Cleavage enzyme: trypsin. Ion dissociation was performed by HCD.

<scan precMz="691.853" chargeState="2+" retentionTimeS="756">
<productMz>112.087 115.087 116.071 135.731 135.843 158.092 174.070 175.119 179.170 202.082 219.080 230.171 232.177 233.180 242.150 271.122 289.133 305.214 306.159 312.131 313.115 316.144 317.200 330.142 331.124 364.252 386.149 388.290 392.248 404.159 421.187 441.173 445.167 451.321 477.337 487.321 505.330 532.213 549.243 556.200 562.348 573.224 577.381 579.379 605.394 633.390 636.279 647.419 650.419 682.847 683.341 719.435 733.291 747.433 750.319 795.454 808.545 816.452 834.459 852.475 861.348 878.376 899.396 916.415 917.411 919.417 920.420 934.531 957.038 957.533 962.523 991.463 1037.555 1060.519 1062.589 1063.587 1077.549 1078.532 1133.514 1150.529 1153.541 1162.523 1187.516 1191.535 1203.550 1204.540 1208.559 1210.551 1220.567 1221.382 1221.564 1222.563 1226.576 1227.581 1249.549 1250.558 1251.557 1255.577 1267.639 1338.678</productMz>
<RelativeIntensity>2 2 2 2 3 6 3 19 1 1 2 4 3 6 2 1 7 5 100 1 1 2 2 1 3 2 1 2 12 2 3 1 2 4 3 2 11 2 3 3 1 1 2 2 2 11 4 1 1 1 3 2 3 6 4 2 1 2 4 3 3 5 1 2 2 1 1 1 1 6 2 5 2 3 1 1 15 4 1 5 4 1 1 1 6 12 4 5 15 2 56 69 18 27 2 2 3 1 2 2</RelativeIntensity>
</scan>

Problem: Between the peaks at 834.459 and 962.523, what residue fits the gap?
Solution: Taking the difference yields 128.064, in agreement with glutamine (Q), residue mass 128.059.

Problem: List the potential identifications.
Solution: {"[+304.2071]-SIQNSQDMR": "99%"}

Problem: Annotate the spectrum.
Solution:
m/z 112.087: Imm-R-NH3
m/z 158.092: y(1)-NH3
m/z 175.119: y(1)
m/z 202.082: internal NS
m/z 242.150: internal IQ
m/z 289.133: y(2)-NH3
m/z 305.214: intact tag
m/z 306.159: y(2)
m/z 312.131: internal QNS-H2O
m/z 313.115: internal SQD-H2O
m/z 330.142: internal QNS
m/z 331.124: internal SQD
m/z 364.252: a(1)
m/z 392.248: b(1)
m/z 404.159: y(3)-NH3
m/z 421.187: y(3)
m/z 445.167: internal NSQD
m/z 477.337: a(2)
m/z 487.321: b(2)-H2O
m/z 505.330: b(2)
m/z 532.213: y(4)-NH3
m/z 549.243: y(4)
m/z 605.394: a(3)
m/z 633.390: b(3)
m/z 636.279: y(5)
m/z 682.847: p-H2O²⁺
m/z 683.341: p-NH3²⁺
m/z 719.435: a(4)
m/z 733.291: y(6)-NH3
m/z 747.433: b(4)
m/z 750.319: y(6)
m/z 816.452: b(5)-H2O
m/z 834.459: b(5)
m/z 861.348: y(7)-NH3
m/z 878.376: y(7)
m/z 934.531: a(6)
m/z 962.523: b(6)
m/z 991.463: y(8)
m/z 1060.519: b(7)-NH3
m/z 1077.549: b(7)

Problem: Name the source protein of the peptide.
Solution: BAG family molecular chaperone regulator 2 (BAG2, O95816), residues 62 to 70.

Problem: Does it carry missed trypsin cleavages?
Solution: None.

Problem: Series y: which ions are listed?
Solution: y1, y2, y3, y4, y5, y6, y7 and y8.

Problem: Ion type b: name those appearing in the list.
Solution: b1, b2, b3, b4, b5, b6 and b7.